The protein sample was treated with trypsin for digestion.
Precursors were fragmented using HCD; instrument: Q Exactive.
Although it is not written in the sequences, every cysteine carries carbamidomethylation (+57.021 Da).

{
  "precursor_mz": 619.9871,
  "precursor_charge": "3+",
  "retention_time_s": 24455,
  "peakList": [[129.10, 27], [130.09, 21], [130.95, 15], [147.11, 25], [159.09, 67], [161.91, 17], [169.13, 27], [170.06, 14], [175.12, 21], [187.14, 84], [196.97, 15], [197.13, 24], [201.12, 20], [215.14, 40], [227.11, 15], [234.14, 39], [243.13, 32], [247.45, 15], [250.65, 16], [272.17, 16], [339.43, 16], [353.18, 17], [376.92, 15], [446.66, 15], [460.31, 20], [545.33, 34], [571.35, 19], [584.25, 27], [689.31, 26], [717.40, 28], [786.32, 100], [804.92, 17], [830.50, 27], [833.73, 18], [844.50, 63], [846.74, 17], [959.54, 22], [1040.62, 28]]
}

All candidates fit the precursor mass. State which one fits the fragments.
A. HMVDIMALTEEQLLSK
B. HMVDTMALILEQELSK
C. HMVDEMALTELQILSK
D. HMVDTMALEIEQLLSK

D
Totals of matched b and y ions: 4 for A, 5 for B, 4 for C and 8 for D.

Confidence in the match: 0.99
Peak annotations:
- y1-H2O, 129.10
- y1-NH3, 130.09
- y1, 147.11
- y2, 234.14
- y4, 460.31
- y5-NH3, 571.35
- b5, 584.25
- y6, 717.40
- b7, 786.32
- y7, 830.50
- y8, 959.54